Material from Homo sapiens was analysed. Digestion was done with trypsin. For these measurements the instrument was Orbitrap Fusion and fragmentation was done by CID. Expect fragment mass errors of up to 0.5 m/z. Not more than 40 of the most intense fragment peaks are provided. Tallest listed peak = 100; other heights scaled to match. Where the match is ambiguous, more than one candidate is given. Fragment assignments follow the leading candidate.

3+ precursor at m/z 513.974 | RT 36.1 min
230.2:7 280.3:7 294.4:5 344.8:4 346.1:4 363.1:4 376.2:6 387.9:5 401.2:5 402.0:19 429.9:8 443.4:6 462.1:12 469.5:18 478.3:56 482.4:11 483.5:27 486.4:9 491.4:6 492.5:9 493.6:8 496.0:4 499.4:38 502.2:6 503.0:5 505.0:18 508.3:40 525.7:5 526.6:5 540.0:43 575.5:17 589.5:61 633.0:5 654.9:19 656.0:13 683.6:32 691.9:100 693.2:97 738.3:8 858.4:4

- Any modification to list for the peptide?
  Yes, modified as follows: a TMT 6/10/11-plex tag on the N-terminus and a TMT 6/10/11-plex tag on K1.

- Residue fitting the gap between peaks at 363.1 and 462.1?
  gap=99.0; residue=valine (V); residue mass=99.1

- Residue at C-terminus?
  Arginine, written R.

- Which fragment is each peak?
  363.1  y(3)
462.1  y(4)
738.3  y(6)
294.4  b(1)(2+)
402.0  b(3)(2+)
483.5  b(4)(2+)
540.0  b(5)(2+)
589.5  b(6)(2+)
654.9  b(7)(2+)
683.6  b(8)(2+)
346.1  y(3)-NH3
508.3  precursor-H2O(3+)

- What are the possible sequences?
  [TMT6plex]-K[TMT6plex]TNYLVMGR
Chance of being right: 99%

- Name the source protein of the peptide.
  Replication factor C subunit 1 (RFC1, P35251), residues 444 to 452.

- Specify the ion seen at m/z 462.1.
  The peak at m/z 462.1 belongs to y(4), i.e. the last 4 residues (VMGR), charge 1+.

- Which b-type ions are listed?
  b1, b3, b4, b5, b6, b7 and b8.

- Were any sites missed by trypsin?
  Missed sites: 1, after K1.